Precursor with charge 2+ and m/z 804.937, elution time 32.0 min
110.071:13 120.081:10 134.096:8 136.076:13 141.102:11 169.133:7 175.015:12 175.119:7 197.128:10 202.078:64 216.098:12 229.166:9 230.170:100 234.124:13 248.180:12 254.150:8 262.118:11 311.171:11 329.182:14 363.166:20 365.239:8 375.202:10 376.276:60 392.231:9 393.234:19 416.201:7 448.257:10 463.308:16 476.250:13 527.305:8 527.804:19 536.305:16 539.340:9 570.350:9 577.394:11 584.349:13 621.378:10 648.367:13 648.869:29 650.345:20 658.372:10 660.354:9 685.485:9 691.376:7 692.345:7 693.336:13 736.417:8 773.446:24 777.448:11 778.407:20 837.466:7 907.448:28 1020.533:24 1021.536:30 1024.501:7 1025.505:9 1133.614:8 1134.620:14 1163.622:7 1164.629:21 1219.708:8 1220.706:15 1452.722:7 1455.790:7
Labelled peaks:
- 376.276: y1
- 536.305: y2
- 650.345: y3
- 778.407: y4
- 907.448: y5
- 1020.533: y6
- 1133.614: y7
- 329.182: b3
- 476.250: b4
- 197.128: b2-H2O
- 311.171: b3-H2O
- 448.257: a4
- 363.166: int TNF
- 375.202: int NFL
- 120.081: immonium F
- 230.170: whole tag
- 1021.536: y6 iso1
Suggested sequence: ITNFLLEQNC(cam)K(tmt) (99%)
Mods: carbamidomethylation on C10 and a TMT 6/10/11-plex tag on K11
Molecular formula: C68[13C]4H118N17[15N]O21S
Theoretical neutral mass: 1607.8544 Da
Backbone bonds with an ion: 8 of 10
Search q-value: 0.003
Order not fixed by the main ion series: I1-N3

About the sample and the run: Taxon: Chryseobacterium sp. P567. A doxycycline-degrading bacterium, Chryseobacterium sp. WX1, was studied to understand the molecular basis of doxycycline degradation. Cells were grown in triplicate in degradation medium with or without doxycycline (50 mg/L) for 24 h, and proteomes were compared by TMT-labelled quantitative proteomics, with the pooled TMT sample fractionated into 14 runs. The sample: strain: WX1; material: cells; time: 24 h; medium: doxycycline degradation medium. Peptides were generated by digestion with trypsin. MS/MS on Orbitrap Exploris 480, fragmentation by HCD.